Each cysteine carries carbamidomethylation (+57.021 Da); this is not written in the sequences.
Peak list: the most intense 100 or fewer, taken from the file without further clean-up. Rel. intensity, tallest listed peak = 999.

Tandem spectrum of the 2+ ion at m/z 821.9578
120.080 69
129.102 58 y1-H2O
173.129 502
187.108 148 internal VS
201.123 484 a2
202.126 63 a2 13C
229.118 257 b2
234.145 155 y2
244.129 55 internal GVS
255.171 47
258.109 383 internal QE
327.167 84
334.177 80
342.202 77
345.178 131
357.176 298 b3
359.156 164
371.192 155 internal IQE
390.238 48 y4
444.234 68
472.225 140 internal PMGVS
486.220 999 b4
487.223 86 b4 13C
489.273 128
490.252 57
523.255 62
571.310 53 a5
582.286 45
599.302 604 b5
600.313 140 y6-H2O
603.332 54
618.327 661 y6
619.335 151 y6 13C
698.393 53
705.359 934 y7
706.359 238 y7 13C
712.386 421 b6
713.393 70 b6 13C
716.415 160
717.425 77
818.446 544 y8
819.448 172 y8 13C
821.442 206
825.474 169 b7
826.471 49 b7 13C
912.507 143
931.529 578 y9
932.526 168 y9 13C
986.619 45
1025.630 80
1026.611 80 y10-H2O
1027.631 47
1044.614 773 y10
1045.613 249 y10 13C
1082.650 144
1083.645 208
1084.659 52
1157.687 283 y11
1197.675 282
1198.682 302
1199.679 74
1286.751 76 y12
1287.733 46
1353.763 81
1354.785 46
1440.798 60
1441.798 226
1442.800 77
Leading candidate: DIQEIILISPMGVSK (confidence 0.99)
Intensity explained: 71%
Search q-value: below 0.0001
Taxon: Nezara viridula
Observed mass: 1641.901 Da
Residues the ladder does not order: D1-I2, P10-M11, G12-V13, S14-K15

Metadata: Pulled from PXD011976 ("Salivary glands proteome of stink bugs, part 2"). Sampled organism(s): Nezara viridula. Sample conditions: material: salivary glands; sex and stage: mature female; extract: soluble protein extract, trypsin digest. Enzyme: trypsin. Which instrument? Q Exactive Plus.